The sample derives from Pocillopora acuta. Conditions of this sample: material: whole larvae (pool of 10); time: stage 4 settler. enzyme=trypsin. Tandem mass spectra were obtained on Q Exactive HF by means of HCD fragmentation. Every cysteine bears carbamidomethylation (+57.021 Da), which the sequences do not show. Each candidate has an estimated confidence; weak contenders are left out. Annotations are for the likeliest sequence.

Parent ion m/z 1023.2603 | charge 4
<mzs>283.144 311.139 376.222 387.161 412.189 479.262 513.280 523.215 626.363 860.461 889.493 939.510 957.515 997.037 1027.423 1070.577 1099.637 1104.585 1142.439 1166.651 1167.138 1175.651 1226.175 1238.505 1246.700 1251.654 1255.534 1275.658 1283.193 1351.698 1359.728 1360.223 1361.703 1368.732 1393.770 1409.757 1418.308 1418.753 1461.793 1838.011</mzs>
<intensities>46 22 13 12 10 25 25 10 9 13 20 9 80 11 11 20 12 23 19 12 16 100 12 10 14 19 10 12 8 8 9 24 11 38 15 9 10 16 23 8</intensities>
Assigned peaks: a2 at 283.144 | b2 at 311.139 | y3 at 376.222 | internal GNNT at 387.161 | b3 at 412.189 | y8 2+ at 479.262 | y4 at 513.280 | b4-H2O at 523.215 | y5 at 626.363 | y7 at 860.461 | y8-H2O at 939.510 | y8 at 957.515 | y16 2+ at 997.037 | b8 at 1027.423 | y17 2+ at 1070.577 | y9 at 1104.585 | b9 at 1142.439 | y19-H2O 2+ at 1166.651 | y19-NH3 2+ at 1167.138 | y19 2+ at 1175.651 | y20 2+ at 1226.175 | b10-NH3 at 1238.505 | y10 at 1251.654 | b10 at 1255.534 | y21 2+ at 1283.193 | y23-H2O 2+ at 1359.728 | y23-NH3 2+ at 1360.223 | y23 2+ at 1368.732 | y24-NH3 2+ at 1409.757 | y12 at 1461.793
Best candidate: FYTEEGNWDLVGNNTPIFFIRDPIFFPSFIHTQK
ID confidence: 0.99
Modifications: none | Molecular formula: C196H273N45O52 | Calculated monoisotopic mass: 4089.0101 Da | Error: +0.5 ppm | Explained intensity: 84% | Backbone bonds with an ion: 19 of 33 | Residues the ladder does not order: F1-Y2, E4-W8, G12-N13, P16-I17, F19-D22, P23-I24, S28-F29, T32-K34